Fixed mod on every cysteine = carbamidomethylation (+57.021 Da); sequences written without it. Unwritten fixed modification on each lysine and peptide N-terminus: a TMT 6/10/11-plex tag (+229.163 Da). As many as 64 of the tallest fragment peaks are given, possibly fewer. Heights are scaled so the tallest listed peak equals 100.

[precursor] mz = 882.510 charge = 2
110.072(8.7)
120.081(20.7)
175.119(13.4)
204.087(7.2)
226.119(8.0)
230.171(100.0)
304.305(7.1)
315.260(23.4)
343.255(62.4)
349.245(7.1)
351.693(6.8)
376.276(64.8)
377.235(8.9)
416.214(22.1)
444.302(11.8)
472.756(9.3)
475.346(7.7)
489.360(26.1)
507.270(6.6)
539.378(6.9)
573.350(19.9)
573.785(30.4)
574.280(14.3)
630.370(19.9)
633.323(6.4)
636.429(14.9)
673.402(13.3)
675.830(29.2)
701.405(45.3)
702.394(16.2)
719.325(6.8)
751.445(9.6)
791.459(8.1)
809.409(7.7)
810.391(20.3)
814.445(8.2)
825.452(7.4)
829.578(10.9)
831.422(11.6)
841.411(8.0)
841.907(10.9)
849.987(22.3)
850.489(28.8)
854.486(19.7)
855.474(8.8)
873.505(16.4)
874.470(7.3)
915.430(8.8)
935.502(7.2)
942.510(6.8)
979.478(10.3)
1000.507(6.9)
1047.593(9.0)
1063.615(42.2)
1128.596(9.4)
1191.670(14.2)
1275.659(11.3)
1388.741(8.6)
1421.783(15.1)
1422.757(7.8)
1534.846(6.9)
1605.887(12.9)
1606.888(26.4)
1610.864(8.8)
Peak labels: 120.08 Imm-F; 226.12 internal GAP; 230.17 intact tag; 315.26 a1; 343.26 b1; 376.28 y1; 444.30 b2; 489.36 y2; 573.35 b3; 630.37 b4; 636.43 y3; 701.41 b5; 873.51 precursor-H2O++; 942.51 b8; 1063.62 y7; 1128.60 b9; 1191.67 y9; 1275.66 b10; 1388.74 b11
Ranked matches:
1. LTEGAPSGWFLK 99%
Modified residues: only the fixed ones; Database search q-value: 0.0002; From protein: NHL repeat containing 2 (Nhlrc2, A0ABK0M4I3); Residues: 627-638; Measured neutral mass: 1763.005 Da; Residues the ladder does not order: P6-G8

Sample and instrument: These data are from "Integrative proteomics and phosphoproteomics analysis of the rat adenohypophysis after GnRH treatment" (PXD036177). Sample species: Rattus norvegicus. The study asks how gonadotropin-releasing hormone (GnRH) stimulation changes protein abundance and protein phosphorylation in the rat adenohypophysis, in relation to FSH synthesis and secretion. Male rats received a GnRH analog (gonadorelin) or served as negative controls, three pooled replicates per group. Samples were TMT-labelled, combined, fractionated by high-pH HPLC and analysed for the proteome and an IMAC-enriched phosphoproteome. The sample: material: adenohypophysis; multiplexed conditions: negative control and GnRH (gonadorelin) treated. The digesting enzyme was trypsin. The instrument in this experiment was Q Exactive HF; ions were fragmented by HCD.